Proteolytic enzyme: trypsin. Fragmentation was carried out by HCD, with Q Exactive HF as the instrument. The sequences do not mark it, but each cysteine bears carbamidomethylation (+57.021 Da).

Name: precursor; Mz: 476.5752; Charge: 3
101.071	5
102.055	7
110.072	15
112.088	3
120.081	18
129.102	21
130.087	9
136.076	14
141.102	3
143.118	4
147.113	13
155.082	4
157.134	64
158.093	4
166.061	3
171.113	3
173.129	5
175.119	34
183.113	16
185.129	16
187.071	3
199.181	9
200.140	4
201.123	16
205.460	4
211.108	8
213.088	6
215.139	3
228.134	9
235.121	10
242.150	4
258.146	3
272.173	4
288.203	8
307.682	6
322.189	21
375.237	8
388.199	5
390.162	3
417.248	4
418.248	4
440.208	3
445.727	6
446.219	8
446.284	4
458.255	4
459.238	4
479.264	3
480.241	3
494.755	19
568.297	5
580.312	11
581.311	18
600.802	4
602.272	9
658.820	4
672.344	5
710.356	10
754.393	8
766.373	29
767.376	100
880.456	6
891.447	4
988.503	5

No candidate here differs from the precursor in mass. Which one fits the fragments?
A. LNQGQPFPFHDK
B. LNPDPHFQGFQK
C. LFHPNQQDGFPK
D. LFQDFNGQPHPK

LNPDPHFQGFQK, listed as B.

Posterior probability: 99%
Fragment assignments:
- 101.071: imm. Q
- 110.072: imm. H
- 120.081: imm. F
- 129.102: y1-H2O
- 130.087: y1-NH3
- 147.113: y1
- 200.140: a2
- 211.108: b2-NH3
- 228.134: b2
- 258.146: y2-NH3
- 440.208: b4
- 446.219: y7(2+)
- 479.264: y4
- 494.755: y8(2+)
- 600.802: y10(2+)
- 754.393: y6
- 891.447: y7
- 988.503: y8